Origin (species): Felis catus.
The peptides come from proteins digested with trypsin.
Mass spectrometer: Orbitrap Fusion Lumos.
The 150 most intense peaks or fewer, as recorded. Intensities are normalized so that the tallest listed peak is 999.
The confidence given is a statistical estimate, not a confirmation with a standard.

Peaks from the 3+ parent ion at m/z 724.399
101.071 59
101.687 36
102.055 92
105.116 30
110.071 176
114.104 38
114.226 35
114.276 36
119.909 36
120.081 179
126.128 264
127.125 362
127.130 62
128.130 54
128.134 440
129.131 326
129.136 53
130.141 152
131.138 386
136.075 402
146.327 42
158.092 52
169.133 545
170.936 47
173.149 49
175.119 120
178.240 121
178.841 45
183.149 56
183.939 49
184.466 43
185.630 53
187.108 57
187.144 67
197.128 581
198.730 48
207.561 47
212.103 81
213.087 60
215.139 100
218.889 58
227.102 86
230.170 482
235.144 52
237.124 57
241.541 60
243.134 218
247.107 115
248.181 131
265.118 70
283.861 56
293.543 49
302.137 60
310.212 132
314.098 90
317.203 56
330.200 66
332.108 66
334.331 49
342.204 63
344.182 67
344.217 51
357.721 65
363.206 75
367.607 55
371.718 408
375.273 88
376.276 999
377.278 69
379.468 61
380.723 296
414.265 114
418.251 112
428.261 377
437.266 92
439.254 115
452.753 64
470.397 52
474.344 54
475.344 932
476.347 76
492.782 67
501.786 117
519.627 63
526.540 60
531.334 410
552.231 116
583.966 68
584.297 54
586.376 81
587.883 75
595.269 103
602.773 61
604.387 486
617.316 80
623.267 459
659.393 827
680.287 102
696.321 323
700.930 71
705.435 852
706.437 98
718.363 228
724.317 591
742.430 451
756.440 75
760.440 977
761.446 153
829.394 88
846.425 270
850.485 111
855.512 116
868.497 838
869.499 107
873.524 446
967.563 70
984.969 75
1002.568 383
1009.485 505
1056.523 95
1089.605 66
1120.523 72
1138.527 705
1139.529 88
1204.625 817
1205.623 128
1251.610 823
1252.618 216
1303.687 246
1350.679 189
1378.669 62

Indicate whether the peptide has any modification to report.
Yes. Reportable: a TMT 6/10/11-plex tag on the N-terminus and a TMT 6/10/11-plex tag on K15.

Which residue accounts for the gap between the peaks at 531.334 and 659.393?
The interval measures 128.059 and matches glutamine (Q), residue mass 128.059.

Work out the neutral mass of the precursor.
Applying (m/z − 1.00728) × 3 yields 2170.175 Da.

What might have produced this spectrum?
(tmt)-STLQTLESDVYTEVK(tmt) (0.99)

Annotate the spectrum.
376.28 → y1
760.44 → b5
475.34 → y2
705.44 → y4
868.50 → y5
659.39 → b4
1204.63 → b9
197.13 → internal-TL-18
604.39 → y3
230.17 → cleaved tag
742.43 → b5-18
873.52 → b6
128.13 → reporter ion
531.33 → b3
136.08 → Imm-Y
131.14 → reporter ion
1002.57 → b7
127.13 → reporter ion
129.13 → reporter ion
126.13 → reporter ion
1303.69 → b10
243.13 → internal-LE
761.45 → b5 M+1
130.14 → reporter ion
1205.62 → b9 M+1
855.51 → b6-18
247.11 → internal-YT-18
418.25 → b2
850.49 → y5-18
869.50 → y5 M+1
215.14 → internal-TL
706.44 → y4 M+1
102.06 → Imm-E
314.10 → internal-ESD-18
586.38 → y3-18
476.35 → y2 M+1
265.12 → internal-YT
967.56 → y6
377.28 → y1 M+1
187.14 → internal-TL-28
344.18 → internal-TLE
332.11 → internal-ESD
1089.61 → b8
127.13 → reporter ion
302.14 → internal-SDV
101.07 → Imm-Q
237.12 → internal-YT-28
317.20 → b1
128.13 → reporter ion
129.14 → reporter ion
344.22 → y4-18^2

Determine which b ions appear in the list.
b1, b2, b3, b4, b5, b6, b7, b8, b9 and b10.

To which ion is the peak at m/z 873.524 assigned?
m/z 873.524 represents b6, namely the first 6 residues (STLQTL), charge 1+.

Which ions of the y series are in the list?
y1, y2, y3, y4, y5 and y6.

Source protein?
Cytoskeleton associated protein 4 (CKAP4, A0ABI7ZVG0), residues 297 to 311.